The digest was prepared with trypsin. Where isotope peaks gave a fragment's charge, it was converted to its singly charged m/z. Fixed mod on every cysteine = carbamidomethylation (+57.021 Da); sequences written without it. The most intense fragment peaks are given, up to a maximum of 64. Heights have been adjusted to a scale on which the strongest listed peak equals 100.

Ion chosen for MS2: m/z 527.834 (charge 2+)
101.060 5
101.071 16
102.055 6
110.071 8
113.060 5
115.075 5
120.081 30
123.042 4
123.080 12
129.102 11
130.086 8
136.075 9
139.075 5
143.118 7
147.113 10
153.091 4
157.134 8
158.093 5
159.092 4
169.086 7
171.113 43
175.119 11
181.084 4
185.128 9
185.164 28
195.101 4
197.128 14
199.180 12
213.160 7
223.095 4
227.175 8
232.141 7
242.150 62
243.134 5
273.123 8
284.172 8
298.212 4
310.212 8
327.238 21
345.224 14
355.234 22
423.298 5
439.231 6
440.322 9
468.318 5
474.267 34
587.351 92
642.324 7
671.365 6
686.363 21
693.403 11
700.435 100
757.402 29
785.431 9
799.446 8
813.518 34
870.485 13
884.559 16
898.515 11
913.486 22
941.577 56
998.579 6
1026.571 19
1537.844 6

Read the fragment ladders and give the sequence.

The precursor is at m/z 527.834, its charge is 2+, and its neutral mass is 1053.653 Da.

y ions: C-terminus first, starting mass water plus a proton (19.018):
y1 175.119: +156.101 = R
y2 232.141: +57.022 = G
y3 345.224: +113.083 = L/I
y4 474.267: +129.043 = E
y5 587.351: +113.084 = L/I
y6 700.435: +113.084 = L/I
y7 813.518: +113.083 = L/I
y8 884.559: +71.041 = A
y9 941.577: +57.018 = G
From the last y ion to the whole peptide (MH+): 113.08 = L/I

b series | from N-terminus | start H+ (1.007):
b2 171.113: +170.106 = a gap that could be A + V, or G + L/I
b3 242.150: +71.037 = A
b4 355.234: +113.084 = L/I
b5 468.318: +113.084 = L/I

The peptide that matches is LGALLLELGR, with a calculated mass of 1053.655 Da. The masses do not tell L from I, so that choice is not read from the ladders.

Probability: 99%
Matched peaks:
y1 +R: 175.119
y2 +G: 232.141
y3 +L: 345.224
y4 +E: 474.267
y5 +L: 587.351
y6 +L: 700.435
y7 +L: 813.518
y8 +A: 884.559
y9 +G: 941.577
b2 +LG: 171.113
b3 +A: 242.150
b4 +L: 355.234
b5 +L: 468.318
y1-NH3: 158.093
a2: 143.118
a4: 327.238
a5: 440.322
internal-AL-CO: 157.134
internal-AL: 185.128
internal-LL-CO: 199.180
internal-LL: 227.175
internal-LE: 243.134
internal-ALL: 298.212
immonium E: 102.055